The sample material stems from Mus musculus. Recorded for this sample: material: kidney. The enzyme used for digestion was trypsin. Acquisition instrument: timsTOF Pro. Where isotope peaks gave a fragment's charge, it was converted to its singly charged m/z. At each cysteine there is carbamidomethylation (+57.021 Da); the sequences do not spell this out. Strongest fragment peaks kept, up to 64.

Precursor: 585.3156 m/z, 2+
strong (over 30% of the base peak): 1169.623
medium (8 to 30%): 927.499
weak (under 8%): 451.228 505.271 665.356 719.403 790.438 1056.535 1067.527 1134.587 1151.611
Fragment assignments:
505.271  y5
719.403  y6
790.438  y7
927.499  y8
1056.535  y9
451.228  b4
665.356  b5
1169.623  p
Best match: LEHAK[hydroxyisobutyryl]SAATR (fairly high)
Chemical formula: C49H84N16O17
Precursor mass error: -2.9 ppm
Explained intensity: 97%
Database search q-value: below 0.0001
Protein match: Dolichyl-diphosphooligosaccharide--protein glycosyltransferase subunit 2 (Rpn2, Q9DBG6)
Species: Mus musculus
Neutral mass: 1168.617 Da
Residues whose order the peaks leave open: S6-R10